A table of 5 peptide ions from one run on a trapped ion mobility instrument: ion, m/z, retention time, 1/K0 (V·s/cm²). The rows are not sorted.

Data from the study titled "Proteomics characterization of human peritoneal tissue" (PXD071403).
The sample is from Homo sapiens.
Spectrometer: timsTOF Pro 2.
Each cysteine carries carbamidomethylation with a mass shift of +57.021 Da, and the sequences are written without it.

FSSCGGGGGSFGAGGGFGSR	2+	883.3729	32.8	1.089
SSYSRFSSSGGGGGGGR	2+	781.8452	14.2	1.001
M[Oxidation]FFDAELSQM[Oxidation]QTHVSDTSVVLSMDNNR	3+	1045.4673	61.8	1.225
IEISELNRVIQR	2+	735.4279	47.3	1.063
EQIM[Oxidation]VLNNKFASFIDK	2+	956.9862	67.0	1.140